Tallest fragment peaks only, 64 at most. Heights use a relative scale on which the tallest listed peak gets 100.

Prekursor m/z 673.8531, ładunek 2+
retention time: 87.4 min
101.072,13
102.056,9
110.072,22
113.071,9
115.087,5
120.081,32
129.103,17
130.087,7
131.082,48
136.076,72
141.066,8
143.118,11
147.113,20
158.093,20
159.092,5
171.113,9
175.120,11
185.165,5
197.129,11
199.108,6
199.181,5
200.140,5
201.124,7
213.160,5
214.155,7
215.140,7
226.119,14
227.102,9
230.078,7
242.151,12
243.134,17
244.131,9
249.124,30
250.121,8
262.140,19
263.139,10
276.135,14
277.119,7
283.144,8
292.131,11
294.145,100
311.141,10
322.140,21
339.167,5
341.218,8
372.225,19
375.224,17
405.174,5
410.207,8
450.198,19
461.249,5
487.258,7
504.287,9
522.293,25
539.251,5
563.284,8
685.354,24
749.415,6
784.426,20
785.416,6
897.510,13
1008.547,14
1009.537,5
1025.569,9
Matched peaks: 147.113: y1, 262.140: y2, 375.224: y3, 522.293: y4, 685.354: y5, 784.426: y6, 897.510: y7, 1025.569: y8, 322.140: b2, 450.198: b3, 563.284: b4, 129.103: y1-H2O, 130.087: y1-NH3, 244.131: y2-H2O, 504.287: y4-H2O, 1008.547: y8-NH3, 131.082: a1, 294.145: a2, 185.165: internal LV-CO, 213.160: internal LV, 214.155: internal QL-CO, 242.151: internal QL, 263.139: internal VY, 283.144: internal YF-CO, 292.131: internal YQ, 311.141: internal YF, 341.218: internal QLV, 410.207: internal VYF, 539.251: internal YFLD, 101.072: Imm-Q, 120.081: Imm-F, 136.076: Imm-Y
Sequence: [Carbamidomethyl]-TYQLVYFLDK, leaning
Precursor neutral mass: 1345.692 Da

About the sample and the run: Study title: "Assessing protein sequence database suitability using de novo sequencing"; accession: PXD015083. The study evaluates automated de novo peptide sequencing as a way to judge whether tandem mass spectra contain peptide spectra and whether a protein sequence database suits a sample from unsequenced species or mixed communities. Various samples were analysed, including human cells, nematodes, insects, cave bear bone, fish hydrogel and glacial silt; this run is the ampullae of Lorenzini hydrogel from a little skate. Hydrogel squeezed from ampullae of Lorenzini, diluted in PPS surfactant/Tris, reduced (TCEP), alkylated (iodoacetamide), trypsin digested overnight, acidified, MCX solid phase extraction; label-free data-dependent LC-MS/MS on Orbitrap. The sample: organism: Leucoraja erinacea (little skate); material: ampullae of Lorenzini hydrogel; extract: tryptic digest, MCX solid phase extraction. Protease for the digest: trypsin. Fragmentation mode: HCD.